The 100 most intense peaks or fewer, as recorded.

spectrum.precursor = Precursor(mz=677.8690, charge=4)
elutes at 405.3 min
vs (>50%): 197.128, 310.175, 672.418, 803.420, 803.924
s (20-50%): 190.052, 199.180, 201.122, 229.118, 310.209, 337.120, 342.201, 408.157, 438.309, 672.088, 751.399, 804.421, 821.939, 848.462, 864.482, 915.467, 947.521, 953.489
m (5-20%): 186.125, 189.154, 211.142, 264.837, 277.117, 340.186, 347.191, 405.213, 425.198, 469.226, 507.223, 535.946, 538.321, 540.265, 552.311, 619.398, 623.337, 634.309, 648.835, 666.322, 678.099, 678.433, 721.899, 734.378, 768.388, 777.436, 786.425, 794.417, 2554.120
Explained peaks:
m/z 310.175: y2
m/z 310.209: PVI internal
m/z 340.186: PLE internal
m/z 405.213: b3
m/z 425.198: y3
m/z 438.309: KPVI internal
m/z 469.226: PLEE internal
m/z 535.946: y14³⁺
m/z 540.265: PLEEA internal
m/z 552.311: b9²⁺
m/z 666.322: b5
m/z 721.899: b12²⁺
m/z 786.425: b13²⁺
m/z 794.417: b6
m/z 803.420: y14²⁺
m/z 803.924: y14²⁺ 13C
m/z 804.421: y14²⁺ 13C2
m/z 821.939: b14²⁺
m/z 953.489: y8
Sequence: KEFNFKPVIPLEEAIDATIKDYK (confidence 90%)
Error: -0.1 ppm | Measured neutral mass: 2707.447 Da

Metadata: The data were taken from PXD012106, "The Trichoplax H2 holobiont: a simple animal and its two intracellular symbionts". The origin of the sample is Trichoplax sp. H2. The sample: material: whole animals. Protein digestion was performed with trypsin. Instrument: Q Exactive, HCD.